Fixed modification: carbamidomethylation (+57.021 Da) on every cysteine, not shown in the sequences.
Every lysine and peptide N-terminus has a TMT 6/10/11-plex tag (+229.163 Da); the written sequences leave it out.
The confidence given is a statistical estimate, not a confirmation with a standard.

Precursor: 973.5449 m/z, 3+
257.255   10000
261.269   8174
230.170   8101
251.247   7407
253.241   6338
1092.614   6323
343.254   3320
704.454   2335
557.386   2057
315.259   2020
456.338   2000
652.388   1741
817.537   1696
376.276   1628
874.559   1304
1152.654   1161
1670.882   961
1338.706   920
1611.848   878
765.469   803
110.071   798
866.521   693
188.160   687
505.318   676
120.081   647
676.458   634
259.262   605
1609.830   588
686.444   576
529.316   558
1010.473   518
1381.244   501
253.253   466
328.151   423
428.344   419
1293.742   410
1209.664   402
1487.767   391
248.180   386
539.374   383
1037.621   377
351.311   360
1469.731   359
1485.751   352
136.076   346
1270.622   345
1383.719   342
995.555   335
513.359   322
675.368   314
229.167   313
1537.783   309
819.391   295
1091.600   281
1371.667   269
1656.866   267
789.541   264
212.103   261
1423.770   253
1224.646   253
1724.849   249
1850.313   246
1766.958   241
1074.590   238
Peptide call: LLTFLGYDGEMKPETIFEK (almost certain)
Modified residues: only the fixed ones
Theoretical neutral mass: 2917.6120 Da
Error: +0.3 ppm
Cleavages seen: 17 of 18
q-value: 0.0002
Protein's organism: Mytilus galloprovincialis
Residues whose order the peaks leave open: M11-K12
Annotated peaks: F immonium = 120.081, Y immonium = 136.076, cleaved tag = 230.170, a(1) = 315.259, PET internal = 328.151, b(1) = 343.254, y(1) = 376.276, a(2) = 428.344, b(2) = 456.338, y(2) = 505.318, b(3)-H2O = 539.374, b(3) = 557.386, y(3) = 652.388, GEMK internal = 675.368, a(4) = 676.458, b(4)-H2O = 686.444, b(4) = 704.454, y(4) = 765.469, a(5) = 789.541, b(5) = 817.537, y(5) = 866.521, b(6) = 874.559, y(6) = 995.555, b(7) = 1037.621, y(7) = 1092.614, b(8) = 1152.654, b(9) = 1209.664, b(10) = 1338.706

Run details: Species sampled: Mytilus galloprovincialis. Recorded for this sample: run type: fraction series; material: gills; mixed conditions: control, solvent control (acetone) and TDCPP 10 µg/L at 7 and 28 days; extract: high pH reversed-phase peptide fraction; fraction: fraction 7. The digesting enzyme was trypsin. Which instrument? LTQ Orbitrap Elite.